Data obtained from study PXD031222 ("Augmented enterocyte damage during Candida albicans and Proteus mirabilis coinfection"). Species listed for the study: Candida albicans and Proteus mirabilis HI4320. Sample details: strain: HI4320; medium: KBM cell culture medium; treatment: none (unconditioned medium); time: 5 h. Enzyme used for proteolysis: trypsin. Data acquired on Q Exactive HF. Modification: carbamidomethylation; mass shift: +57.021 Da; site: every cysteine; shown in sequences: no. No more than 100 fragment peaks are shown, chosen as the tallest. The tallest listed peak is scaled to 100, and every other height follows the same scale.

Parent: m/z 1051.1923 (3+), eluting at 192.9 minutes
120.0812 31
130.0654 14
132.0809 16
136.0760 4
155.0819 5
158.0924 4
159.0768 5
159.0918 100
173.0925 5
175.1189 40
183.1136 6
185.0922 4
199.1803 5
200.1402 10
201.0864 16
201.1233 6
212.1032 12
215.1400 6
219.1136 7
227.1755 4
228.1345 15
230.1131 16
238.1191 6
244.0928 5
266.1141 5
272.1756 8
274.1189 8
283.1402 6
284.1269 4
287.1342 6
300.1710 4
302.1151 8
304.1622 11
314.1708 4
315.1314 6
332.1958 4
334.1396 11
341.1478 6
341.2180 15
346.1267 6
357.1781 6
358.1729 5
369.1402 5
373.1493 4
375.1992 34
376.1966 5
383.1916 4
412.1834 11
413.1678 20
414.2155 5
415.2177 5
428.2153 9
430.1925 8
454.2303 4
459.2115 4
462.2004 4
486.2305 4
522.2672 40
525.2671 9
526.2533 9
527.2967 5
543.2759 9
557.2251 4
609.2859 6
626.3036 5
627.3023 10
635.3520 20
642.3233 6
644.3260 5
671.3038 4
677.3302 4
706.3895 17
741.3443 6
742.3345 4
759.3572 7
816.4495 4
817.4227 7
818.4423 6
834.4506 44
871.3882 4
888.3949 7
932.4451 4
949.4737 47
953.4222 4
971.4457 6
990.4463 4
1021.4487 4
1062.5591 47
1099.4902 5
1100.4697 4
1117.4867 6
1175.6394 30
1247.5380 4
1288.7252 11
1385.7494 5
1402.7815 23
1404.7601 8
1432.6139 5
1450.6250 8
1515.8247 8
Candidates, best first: {"QTAELTDETQFADWINLLLDQALFAER": "99%"}
Mods: none; Theoretical neutral mass: 3150.5510 Da; Matched intensity: 84%; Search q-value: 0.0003; Species: Proteus mirabilis
Annotated peaks: immonium W (159.0918), y9 (1062.5591), y8 (949.4737), y7 (834.4506), y4 (522.2672), y1 (175.1189), y3 (375.1992), immonium F (120.0812), y10 (1175.6394), y12 (1402.7815), y5 (635.3520), b4-NH3 (413.1678), y6 (706.3895), internal AE (201.0864), b2 (230.1131), internal INL (341.2180), internal IN (228.1345), b2-H2O (212.1032), b4-H2O (412.1834), y11 (1288.7252), y2 (304.1622), internal FAD (334.1396), b6-NH3 (627.3023), internal IN-CO (200.1402), b5-NH3 (526.2533), b5-H2O (525.2671), b5 (543.2759), internal LDQA (428.2153), internal DW-CO (274.1189), internal DW (302.1151), b4 (430.1925), b13 (1450.6250), internal WI-CO (272.1756), b8 (888.3949), internal FA (219.1136), y7-NH3 (817.4227), b7 (759.3572), b7-H2O (741.3443), b3-H2O (283.1402), internal LT (215.1400), internal DQA (315.1314), y2-NH3 (287.1342), internal TDE (346.1267), internal LDQ (357.1781), internal TAEL (415.2177), internal WINL (527.2967), b6 (644.3260), internal LL-CO (199.1803), internal TA-H2O (155.0819), internal WIN (414.2155), y12-NH3 (1385.7494), y3-NH3 (358.1729), b13-H2O (1432.6139), b10-H2O (1099.4902), internal TA (173.0925), internal DQ (244.0928), y1-NH3 (158.0924), internal QFAD (462.2004), b11-NH3 (1247.5380), b7-NH3 (742.3345), internal AEL (314.1708), b3-NH3 (284.1269), internal ADW (373.1493), internal ELTD (459.2115), internal LL (227.1755), internal ALF (332.1958), b10-NH3 (1100.4697), y8-NH3 (932.4451), internal WI (300.1710)